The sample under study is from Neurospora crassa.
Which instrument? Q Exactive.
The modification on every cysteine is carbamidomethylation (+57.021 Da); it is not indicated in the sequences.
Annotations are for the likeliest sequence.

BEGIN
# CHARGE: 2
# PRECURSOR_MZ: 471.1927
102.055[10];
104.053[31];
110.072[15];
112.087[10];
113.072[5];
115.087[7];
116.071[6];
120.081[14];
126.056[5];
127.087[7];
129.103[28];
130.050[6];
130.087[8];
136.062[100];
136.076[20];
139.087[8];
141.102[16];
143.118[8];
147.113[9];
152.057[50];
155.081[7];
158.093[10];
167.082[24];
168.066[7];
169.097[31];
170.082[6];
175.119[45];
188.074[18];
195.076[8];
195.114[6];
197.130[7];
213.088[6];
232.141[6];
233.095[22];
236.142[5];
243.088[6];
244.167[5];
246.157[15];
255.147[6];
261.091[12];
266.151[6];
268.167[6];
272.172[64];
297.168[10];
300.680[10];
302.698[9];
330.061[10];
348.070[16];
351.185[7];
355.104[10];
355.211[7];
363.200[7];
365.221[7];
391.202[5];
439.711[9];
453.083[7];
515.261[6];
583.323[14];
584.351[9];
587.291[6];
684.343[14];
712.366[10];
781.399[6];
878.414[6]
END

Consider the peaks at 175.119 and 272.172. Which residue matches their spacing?
They sit 97.053 apart, and that matches proline (P) (residue mass 97.053).

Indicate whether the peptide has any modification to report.
Yes, it carries phosphorylation on T5.

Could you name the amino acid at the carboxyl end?
R, arginine.

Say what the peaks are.
ion	m/z
y1	175.119
y2	272.172
b2	261.091
y1-NH3	158.093
y2-NH3	255.147
y3-H3PO4	355.211
y5-H3PO4	583.323
y6-H3PO4	712.366
b2-H2O	243.088
a2	233.095
imm E	102.055
imm M	104.053
imm R-NH3	112.087

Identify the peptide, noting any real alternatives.
MELDT[+79.9663]PR
Match confidence: 0.99

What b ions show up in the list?
b2.

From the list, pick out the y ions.
y1 and y2.